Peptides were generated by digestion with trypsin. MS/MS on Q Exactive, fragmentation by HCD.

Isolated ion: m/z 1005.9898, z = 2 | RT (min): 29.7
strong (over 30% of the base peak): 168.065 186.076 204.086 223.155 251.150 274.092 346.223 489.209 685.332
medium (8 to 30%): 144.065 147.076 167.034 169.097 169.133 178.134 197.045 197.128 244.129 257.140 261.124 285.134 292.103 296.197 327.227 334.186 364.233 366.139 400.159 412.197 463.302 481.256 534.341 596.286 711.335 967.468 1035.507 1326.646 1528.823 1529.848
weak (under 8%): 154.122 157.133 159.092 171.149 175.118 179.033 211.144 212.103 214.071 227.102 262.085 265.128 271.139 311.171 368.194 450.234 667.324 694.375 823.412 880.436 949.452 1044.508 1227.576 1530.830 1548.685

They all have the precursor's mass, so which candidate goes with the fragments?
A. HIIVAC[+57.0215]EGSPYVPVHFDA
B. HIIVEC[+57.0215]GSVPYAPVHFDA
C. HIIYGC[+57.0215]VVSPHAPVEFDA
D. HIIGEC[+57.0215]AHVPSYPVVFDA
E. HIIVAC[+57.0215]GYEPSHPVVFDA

Answer: A

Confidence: 99%
Fragment ions:
mz,ion
223.155,a2
251.150,b2
685.332,y6
346.223,b3-H2O
489.209,y4
364.233,b3
285.134,internal-HF
334.186,internal-PVH
967.468,b9
463.302,b4
169.133,internal-VP-CO
596.286,internal-PVHFD
534.341,b5
257.140,internal-HF-CO
197.128,internal-VP
261.124,internal-PY
400.159,internal-HFD
1326.646,b12
296.197,internal-VPV
481.256,internal-PVHF
1227.576,b11
1044.508,y9
823.412,b7
949.452,b9-H2O
667.324,y6-H2O
1548.685,y14
880.436,b8
694.375,b6